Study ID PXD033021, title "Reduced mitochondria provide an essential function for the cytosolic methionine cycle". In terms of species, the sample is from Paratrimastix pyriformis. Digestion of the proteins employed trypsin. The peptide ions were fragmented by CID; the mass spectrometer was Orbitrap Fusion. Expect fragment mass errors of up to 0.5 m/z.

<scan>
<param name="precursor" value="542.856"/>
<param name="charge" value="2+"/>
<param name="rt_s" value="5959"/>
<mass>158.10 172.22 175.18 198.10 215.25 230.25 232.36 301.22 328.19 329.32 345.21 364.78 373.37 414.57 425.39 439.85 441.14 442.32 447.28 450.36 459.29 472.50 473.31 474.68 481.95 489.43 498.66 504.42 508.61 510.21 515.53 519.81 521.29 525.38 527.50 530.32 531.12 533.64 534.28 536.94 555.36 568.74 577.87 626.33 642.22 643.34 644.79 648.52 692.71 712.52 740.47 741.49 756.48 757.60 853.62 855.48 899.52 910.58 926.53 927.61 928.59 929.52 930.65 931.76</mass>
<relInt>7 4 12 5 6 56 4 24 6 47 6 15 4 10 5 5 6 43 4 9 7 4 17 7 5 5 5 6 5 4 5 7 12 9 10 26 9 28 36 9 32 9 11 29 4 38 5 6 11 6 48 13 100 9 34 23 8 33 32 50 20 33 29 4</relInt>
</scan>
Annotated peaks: y1 +R (175.18); y3 +LG (345.21); y4 +N (459.29); y4^2+ (230.25); y5 +A (530.32); y6 +L (643.34); y7 +L (756.48); b1 +(tmt)-V (329.32); b2 +L (442.32); b3 +L (555.36); b5 +AN (740.47); b6 +L (853.62); b7 +G (910.58); y1-17 (158.10); y3-17 (328.19); a1 (301.22); a3 (527.50); a5 (712.52); y6-17 or b4 (626.33); precursor-18^2+ (534.28); b5 iso1 (741.49); y7 iso1 (757.60)
Interpretation: (tmt)-VLLANLGR
Confidence in the match: 0.99
PTMs: a TMT 6/10/11-plex tag on the N-terminus
Elemental formula: C46[13C]4H90N13[15N]O12
Theoretical neutral mass: 1083.6967 Da
Intensity explained: 58%
Backbone bonds with an ion: 7 of 7
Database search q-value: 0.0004
Stretches of unproven order: none